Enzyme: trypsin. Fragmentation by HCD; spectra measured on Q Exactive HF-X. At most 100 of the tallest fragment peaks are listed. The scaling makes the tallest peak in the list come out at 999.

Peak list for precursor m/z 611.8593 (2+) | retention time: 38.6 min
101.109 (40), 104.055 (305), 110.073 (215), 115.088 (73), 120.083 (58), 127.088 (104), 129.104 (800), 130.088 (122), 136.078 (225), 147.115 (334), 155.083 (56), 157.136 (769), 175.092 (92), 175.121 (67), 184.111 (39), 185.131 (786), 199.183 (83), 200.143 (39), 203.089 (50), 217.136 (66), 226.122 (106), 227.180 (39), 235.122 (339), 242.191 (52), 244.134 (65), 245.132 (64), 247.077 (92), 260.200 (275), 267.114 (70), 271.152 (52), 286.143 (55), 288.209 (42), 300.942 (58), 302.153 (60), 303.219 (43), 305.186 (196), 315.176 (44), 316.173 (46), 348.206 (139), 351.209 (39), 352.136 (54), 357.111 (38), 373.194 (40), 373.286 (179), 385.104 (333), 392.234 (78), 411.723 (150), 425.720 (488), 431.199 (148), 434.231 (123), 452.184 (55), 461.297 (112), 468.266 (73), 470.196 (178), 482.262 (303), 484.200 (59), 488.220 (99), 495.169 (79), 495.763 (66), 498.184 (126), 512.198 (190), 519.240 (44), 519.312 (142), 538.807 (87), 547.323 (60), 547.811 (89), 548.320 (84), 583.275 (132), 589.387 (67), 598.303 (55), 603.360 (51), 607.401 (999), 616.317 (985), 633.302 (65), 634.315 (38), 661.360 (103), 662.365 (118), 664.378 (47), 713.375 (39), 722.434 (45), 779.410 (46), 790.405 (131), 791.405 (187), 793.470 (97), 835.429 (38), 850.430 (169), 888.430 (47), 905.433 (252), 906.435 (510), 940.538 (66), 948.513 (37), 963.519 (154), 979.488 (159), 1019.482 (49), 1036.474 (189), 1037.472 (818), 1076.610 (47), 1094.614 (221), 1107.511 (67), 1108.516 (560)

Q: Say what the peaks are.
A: {"101.109": "a1", "110.073": "imm. H", "120.083": "imm. F", "129.104": "y1-H2O", "130.088": "y1-NH3", "147.115": "y1", "242.191": "y2-H2O", "260.200": "y2", "302.153": "internal-GPF", "348.206": "internal-PHL", "373.194": "internal-GPFA", "373.286": "y3", "425.720": "b8^2", "482.262": "b9^2", "538.807": "b10^2", "547.811": "y10^2", "598.303": "b6-H2O", "607.401": "y5", "616.317": "b6", "713.375": "b7", "722.434": "y6", "793.470": "y7", "850.430": "b8", "940.538": "y8", "963.519": "b9", "1076.610": "b10", "1094.614": "y10"}

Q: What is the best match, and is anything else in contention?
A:
1. KGPFADPHLLK (confidence 99%)
Probably co-isolated: IAMDENLEGTK/2 at m/z 610.80, with b2 185.131, y3 305.186, b3 316.173, b4 431.199, y4 434.231, y6 661.360, y7 790.405, y8 905.433, y9 1036.474, y10 1107.511